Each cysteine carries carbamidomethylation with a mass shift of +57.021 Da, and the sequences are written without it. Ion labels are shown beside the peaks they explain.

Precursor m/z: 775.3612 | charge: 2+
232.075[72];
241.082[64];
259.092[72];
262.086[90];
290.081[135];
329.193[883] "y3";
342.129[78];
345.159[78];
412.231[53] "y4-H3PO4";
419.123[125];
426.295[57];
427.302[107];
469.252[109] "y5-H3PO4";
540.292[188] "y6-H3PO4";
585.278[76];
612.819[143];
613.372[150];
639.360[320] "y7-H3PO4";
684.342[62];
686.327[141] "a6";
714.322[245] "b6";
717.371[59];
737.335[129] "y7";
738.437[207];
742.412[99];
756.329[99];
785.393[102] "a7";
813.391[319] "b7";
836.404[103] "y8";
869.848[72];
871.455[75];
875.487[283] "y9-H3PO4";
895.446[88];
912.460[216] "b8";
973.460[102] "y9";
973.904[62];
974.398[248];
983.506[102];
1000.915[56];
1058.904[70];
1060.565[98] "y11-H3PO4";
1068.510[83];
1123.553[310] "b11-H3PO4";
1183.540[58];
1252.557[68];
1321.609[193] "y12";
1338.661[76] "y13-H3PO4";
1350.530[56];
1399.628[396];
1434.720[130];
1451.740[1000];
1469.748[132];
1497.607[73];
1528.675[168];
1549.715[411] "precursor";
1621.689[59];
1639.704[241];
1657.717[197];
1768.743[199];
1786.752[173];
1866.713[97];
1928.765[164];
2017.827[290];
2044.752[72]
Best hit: LDYGQHVVAGT(+79.97)PGR
Certainty: 99%
Elemental formula: C64H101N20O23P
Calculated monoisotopic mass: 1548.7086 Da
Precursor mass error: -0.5 ppm
Protein: Eukaryotic initiation factor 4A-III (EIF4A3, P38919)
Position in protein: 153-166
Stretches of unproven order: L1-D2, Y3-Q5, A9-T11, P12-R14

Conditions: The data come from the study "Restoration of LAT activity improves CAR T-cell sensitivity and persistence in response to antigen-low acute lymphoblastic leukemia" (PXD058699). Source organism: Homo sapiens. The protein sample was treated with trypsin for digestion. The spectra were recorded on Q Exactive HF-X. Fragment m/z values are singly charged equivalents where a charge could be assigned, and as recorded otherwise.